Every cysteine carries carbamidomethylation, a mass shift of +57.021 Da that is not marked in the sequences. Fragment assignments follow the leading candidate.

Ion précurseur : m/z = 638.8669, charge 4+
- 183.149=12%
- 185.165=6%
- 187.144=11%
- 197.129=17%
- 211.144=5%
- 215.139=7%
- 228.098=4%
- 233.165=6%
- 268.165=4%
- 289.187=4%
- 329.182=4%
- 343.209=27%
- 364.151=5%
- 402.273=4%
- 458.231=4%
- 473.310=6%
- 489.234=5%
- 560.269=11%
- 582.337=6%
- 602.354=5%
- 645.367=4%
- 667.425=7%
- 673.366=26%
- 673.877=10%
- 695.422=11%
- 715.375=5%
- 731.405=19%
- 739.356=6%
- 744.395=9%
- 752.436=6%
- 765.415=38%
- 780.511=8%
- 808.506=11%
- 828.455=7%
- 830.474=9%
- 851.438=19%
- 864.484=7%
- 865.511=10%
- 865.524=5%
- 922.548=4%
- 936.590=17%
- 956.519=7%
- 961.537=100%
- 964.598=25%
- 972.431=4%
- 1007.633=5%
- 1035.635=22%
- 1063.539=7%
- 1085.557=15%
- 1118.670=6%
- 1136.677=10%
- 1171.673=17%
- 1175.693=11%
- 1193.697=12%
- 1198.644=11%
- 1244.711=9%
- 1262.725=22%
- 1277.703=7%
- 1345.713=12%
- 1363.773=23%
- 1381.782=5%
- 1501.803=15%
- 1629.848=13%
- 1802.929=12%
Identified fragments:
ion	m/z
y3	289.187
y4	402.273
y5	473.310
y6	602.354
y7	765.415
y8	864.484
y9	961.537
y11	1171.673
b5	582.337
b6	695.422
b7	808.506
b8	865.524
b9	964.598
b10	1035.635
b11	1136.677
b12	1193.697
b14	1381.782
b11-H2O	1118.670
b12-H2O	1175.693
b13-H2O	1262.725
b14-H2O	1363.773
b15-NH3^2	731.405
a6	667.425
a7	780.511
a10	1007.633
internal-PL-CO	183.149
internal-PV	197.129
internal-PL	211.144
internal-GVAT	329.182
internal-YEA	364.151
internal-PVYE	489.234
internal-PVYEA	560.269
Best match: RKPEALLGVATGSTPLPVYEALAAK
Posterior probability: 0.99
Other candidates: -
Molecular formula: C116H194N30O34
Bond coverage: 16 of 24
Order not fixed by the main ion series: R1-A5, S13-T14, P15-L16, A23-K25

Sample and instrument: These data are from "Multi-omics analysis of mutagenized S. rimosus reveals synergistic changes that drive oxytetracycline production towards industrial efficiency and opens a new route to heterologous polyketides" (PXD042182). Sample source (organism): Streptomyces rimosus subsp. rimosus. Conditions of this sample: material: cells. The digest was prepared with trypsin. The spectra were recorded on Q Exactive HF. Charge deconvolution was applied to those fragments whose charge was readable.